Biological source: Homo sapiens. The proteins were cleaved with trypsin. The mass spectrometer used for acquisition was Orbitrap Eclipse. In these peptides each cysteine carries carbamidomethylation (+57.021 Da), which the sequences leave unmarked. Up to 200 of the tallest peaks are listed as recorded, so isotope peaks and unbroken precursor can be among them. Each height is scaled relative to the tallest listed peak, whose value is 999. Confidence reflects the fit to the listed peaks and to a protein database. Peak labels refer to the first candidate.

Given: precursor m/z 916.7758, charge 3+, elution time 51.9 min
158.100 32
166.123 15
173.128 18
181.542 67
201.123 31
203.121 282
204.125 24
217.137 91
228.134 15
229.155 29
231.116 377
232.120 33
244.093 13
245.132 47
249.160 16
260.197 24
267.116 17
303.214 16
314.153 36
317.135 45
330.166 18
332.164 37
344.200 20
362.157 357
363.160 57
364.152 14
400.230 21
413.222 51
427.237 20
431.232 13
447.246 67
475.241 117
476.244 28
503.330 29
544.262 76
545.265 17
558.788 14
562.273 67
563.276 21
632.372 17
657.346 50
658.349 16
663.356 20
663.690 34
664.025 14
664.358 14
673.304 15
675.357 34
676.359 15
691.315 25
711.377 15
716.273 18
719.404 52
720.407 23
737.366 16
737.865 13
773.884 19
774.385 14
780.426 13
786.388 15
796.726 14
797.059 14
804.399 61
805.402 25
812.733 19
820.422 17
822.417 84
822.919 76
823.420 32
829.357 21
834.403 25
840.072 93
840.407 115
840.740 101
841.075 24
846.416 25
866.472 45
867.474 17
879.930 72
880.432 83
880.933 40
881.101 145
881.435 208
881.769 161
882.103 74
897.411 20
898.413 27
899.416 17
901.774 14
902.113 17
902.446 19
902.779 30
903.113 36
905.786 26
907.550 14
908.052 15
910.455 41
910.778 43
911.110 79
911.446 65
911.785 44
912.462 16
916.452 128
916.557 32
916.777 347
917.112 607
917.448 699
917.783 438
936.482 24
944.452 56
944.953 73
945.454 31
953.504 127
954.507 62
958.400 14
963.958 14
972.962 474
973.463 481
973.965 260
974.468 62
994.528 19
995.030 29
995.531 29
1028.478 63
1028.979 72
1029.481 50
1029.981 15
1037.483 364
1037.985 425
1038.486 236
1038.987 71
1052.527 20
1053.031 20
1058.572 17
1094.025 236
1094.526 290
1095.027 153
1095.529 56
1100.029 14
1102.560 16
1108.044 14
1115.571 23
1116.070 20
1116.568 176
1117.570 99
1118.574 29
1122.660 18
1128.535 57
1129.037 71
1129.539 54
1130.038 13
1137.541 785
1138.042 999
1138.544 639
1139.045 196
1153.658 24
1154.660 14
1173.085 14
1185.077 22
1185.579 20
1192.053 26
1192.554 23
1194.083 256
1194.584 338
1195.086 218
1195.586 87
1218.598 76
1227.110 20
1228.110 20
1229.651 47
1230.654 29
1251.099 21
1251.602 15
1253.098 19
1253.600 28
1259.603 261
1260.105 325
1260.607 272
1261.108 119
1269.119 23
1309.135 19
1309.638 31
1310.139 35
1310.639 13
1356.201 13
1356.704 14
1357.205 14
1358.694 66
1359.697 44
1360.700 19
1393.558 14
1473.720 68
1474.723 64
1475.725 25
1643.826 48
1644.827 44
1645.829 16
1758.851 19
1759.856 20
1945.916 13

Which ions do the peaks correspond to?
* 303.21 = y2 +RK
* 503.33 = y4 +SL
* 632.37 = y5 +E
* 719.40 = y6 +S
* 866.47 = y7 +F
* 953.50 = y8 +S
* 1116.57 = y9 +Y
* 558.79 = y9 2+
* 1229.65 = y10 +I
* 1358.69 = y11 +E
* 1473.72 = y12 +D
* 737.37 = y12 2+
* 1643.83 = y14 +GL
* 822.42 = y14 2+
* 1758.85 = y15 +D
* 879.93 = y15 2+
* 944.45 = y16 2+ +E
* 972.96 = y17 2+ +G
* 1037.48 = y18 2+ +E
* 1094.03 = y19 2+ +L
* 1137.54 = y20 2+ +S
* 1194.08 = y21 2+ +I
* 1259.60 = y22 2+ +M
* 840.07 = y22 3+
* 1309.14 = y23 2+ +V
* 231.12 = b2 +MV
* 362.16 = b3 +M
* 475.24 = b4 +I
* 562.27 = b5 +S
* 675.36 = b6 +L
* 804.40 = b7 +E
* 936.48 = y8-NH3
* 963.96 = y17-H2O 2+
* 1028.48 = y18-H2O 2+
* 1128.54 = y20-H2O 2+
* 1185.08 = y21-H2O 2+
* 1251.10 = y22-NH3 2+
* 544.26 = b5-H2O
* 657.35 = b6-H2O
* 786.39 = b7-H2O
* 203.12 = a2
* 447.25 = a4
* 910.78 = parent-H2O 3+
* 916.78 = parent 3+
* 173.13 = internal-IS-CO
* 201.12 = internal-IS
* 217.14 = internal-MI-CO
* 245.13 = internal-MI
* 314.15 = internal-MIS-H2O
* 330.17 = internal-SLE
* 332.16 = internal-MIS
* 344.20 = internal-VMI
* 364.15 = internal-FSE
* 431.23 = internal-VMIS
* 204.13 = a2 isotope
* 232.12 = b2 isotope
* 363.16 = b3 isotope
* 476.24 = b4 isotope
* 545.27 = b5-H2O isotope
* 563.28 = b5 isotope
* 658.35 = b6-H2O isotope
* 676.36 = b6 isotope
* 720.41 = y6 isotope
* 737.87 = y12 2+ isotope
* 805.40 = b7 isotope
* 822.92 = y14 2+ isotope
* 823.42 = y14 2+ 2nd isotope
* 840.41 = y22 3+ isotope
* 840.74 = y22 3+ 2nd isotope
* 841.08 = y22 3+ 3rd isotope
* 867.47 = y7 isotope
* 880.43 = y15 2+ isotope
* 880.93 = y15 2+ 2nd isotope
* 911.11 = parent-H2O 3+ isotope
* 911.45 = parent-H2O 3+ 2nd isotope
* 911.79 = parent-H2O 3+ 3rd isotope
* 917.11 = parent 3+ isotope
* 917.45 = parent 3+ 2nd isotope
* 917.78 = parent 3+ 3rd isotope
* 944.95 = y16 2+ isotope
* 945.45 = y16 2+ 2nd isotope
* 954.51 = y8 isotope
* 973.46 = y17 2+ isotope
* 973.97 = y17 2+ 2nd isotope
* 974.47 = y17 2+ 3rd isotope
* 1028.98 = y18-H2O 2+ isotope
* 1029.48 = y18-H2O 2+ 2nd isotope
* 1029.98 = y18-H2O 2+ 3rd isotope
* 1037.99 = y18 2+ isotope
* 1038.49 = y18 2+ 2nd isotope
* 1038.99 = y18 2+ 3rd isotope
* 1094.53 = y19 2+ isotope
* 1095.03 = y19 2+ 2nd isotope
* 1095.53 = y19 2+ 3rd isotope
* 1117.57 = y9 isotope
* 1118.57 = y9 2nd isotope
* 1129.04 = y20-H2O 2+ isotope
* 1129.54 = y20-H2O 2+ 2nd isotope
* 1130.04 = y20-H2O 2+ 3rd isotope
* 1138.04 = y20 2+ isotope
* 1138.54 = y20 2+ 2nd isotope
* 1139.05 = y20 2+ 3rd isotope
* 1185.58 = y21-H2O 2+ isotope
* 1194.58 = y21 2+ isotope
* 1195.09 = y21 2+ 2nd isotope
* 1195.59 = y21 2+ 3rd isotope
* 1230.65 = y10 isotope
* 1251.60 = y22-NH3 2+ isotope
* 1260.11 = y22 2+ isotope
* 1260.61 = y22 2+ 2nd isotope
* 1261.11 = y22 2+ 3rd isotope
* 1309.64 = y23 2+ isotope
* 1310.14 = y23 2+ 2nd isotope
* 1310.64 = y23 2+ 3rd isotope
* 1359.70 = y11 isotope
* 1360.70 = y11 2nd isotope
* 1474.72 = y12 isotope
* 1475.73 = y12 2nd isotope
* 1644.83 = y14 isotope
* 1645.83 = y14 2nd isotope
* 1759.86 = y15 isotope

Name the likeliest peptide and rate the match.
  MVMISLEGEDGLDEIYSFSESLRK | 0.99